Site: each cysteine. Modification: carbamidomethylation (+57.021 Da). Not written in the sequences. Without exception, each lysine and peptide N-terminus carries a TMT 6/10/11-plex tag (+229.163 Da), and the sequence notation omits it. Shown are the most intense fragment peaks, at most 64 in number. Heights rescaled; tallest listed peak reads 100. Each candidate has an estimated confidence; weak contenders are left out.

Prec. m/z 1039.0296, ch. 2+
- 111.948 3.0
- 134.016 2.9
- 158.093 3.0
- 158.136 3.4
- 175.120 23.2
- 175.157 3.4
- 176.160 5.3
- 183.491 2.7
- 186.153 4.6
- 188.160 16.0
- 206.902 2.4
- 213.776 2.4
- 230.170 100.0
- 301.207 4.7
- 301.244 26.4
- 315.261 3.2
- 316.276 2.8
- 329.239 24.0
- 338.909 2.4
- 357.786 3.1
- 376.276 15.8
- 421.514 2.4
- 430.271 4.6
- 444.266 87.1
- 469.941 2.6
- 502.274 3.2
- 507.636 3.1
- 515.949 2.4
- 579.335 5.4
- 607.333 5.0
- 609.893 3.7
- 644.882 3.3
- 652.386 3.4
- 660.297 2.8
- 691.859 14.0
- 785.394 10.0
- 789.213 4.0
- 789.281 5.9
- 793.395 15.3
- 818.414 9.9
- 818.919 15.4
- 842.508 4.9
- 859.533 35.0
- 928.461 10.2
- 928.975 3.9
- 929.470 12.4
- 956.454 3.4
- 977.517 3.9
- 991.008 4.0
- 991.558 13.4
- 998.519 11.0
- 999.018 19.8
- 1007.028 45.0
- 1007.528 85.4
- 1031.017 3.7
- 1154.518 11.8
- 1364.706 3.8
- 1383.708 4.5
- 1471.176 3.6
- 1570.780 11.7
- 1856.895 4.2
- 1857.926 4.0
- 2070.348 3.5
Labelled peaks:
ion	m/z
intact tag	230.170
b2	444.266
parent-CH4SO^2 13C	1007.528
parent-CH4SO^2	1007.028
y5	859.533
a1	301.244
b1	329.239
y1	175.120
b5	793.395
b8-CH4SO	1154.518
a6	928.461
a3	579.335
b3	607.333
y5-NH3	842.508
b6	956.454
y4	502.274
y1-NH3	158.093
Peptide: VDYGEYM[Oxidation]DKNNVR
Probability correct: 99%
Modifications: oxidation on M7
Share of listed intensity explained: 64%
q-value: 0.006
From protein: Single-stranded DNA-binding protein, mitochondrial (Ssbp1, Q9CYR0)
Protein's organism: Mus musculus
Precursor neutral mass: 2076.045 Da

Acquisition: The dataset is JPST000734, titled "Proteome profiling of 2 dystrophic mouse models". The sample under study is from Mus musculus. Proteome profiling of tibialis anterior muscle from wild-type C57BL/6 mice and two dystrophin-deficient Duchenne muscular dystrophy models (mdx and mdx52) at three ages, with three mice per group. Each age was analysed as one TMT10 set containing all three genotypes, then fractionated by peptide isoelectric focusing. The sample: strain: C57BL/6 background; material: tibialis anterior muscle; health: mixed: healthy and Duchenne muscular dystrophy models; multiplexed genotypes: wild type, mdx, mdx52 (3 mice each); fraction: IEF fraction 49. The proteins had been digested by trypsin. Mass spectrometer Q Exactive, fragmentation HCD.